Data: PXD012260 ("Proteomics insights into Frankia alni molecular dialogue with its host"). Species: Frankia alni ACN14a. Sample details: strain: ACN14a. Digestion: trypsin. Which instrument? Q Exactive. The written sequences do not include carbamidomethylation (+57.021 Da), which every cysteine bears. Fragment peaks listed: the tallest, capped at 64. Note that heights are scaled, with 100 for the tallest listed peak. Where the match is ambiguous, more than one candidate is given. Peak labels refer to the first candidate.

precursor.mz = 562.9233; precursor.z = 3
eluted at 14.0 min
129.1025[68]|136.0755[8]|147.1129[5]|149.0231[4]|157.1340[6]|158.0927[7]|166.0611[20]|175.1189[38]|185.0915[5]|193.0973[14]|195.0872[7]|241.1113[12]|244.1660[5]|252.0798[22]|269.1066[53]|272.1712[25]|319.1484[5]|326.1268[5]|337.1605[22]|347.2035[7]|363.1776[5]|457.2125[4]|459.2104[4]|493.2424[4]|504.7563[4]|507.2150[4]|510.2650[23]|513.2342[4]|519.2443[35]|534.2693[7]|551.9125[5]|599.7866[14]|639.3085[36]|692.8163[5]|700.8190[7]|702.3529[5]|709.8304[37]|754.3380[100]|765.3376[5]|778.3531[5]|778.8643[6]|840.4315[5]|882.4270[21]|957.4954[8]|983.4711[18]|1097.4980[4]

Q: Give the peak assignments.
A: 175.1189 [y1], 347.2035 [y3], 510.2650 [y4], 639.3085 [y5], 754.3380 [y6], 882.4270 [y7], 983.4711 [y8], 599.7866 [y10^2+], 709.8304 [y12^2+], 778.3531 [y13^2+], 519.2443 [y13^3+], 269.1066 [b2], 326.1268 [b3], 158.0927 [y1-17], 493.2424 [y4-17], 700.8190 [y12-18^2+], 241.1113 [a2], 195.0872 [int(HG)], 136.0755 [immonium Y]

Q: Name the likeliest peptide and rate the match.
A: MHGYTNTKDEYTAR
Confidence: 99%